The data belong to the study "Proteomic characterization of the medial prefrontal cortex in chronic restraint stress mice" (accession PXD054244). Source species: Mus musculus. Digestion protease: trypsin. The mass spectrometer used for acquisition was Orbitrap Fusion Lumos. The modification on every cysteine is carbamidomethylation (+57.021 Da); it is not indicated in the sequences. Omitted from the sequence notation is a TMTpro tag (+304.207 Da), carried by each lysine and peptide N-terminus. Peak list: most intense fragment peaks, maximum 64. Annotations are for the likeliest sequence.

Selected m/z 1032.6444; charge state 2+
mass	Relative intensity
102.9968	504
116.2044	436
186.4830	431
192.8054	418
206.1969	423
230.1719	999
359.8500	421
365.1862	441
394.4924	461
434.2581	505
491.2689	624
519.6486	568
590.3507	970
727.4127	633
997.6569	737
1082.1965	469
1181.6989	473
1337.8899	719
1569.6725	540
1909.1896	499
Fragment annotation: 590.35 (b3+), 997.66 (y3+), 1337.89 (y7+), 727.41 (b4+), 491.27 (b2+), 434.26 (b1+)
Best match: EGVHGGLINKK [near certain]
Mods: only the fixed ones
Elemental formula: C74[13C]21H161N19[15N]6O24
Share of listed intensity explained: 37%
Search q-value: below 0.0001
Protein: Profilin-1 (Pfn1, P62962)
Position in protein: 117-127
Organism: Mus musculus
Precursor neutral mass: 2063.274 Da
Order not shown by the fragments: G5-I8, N9-K11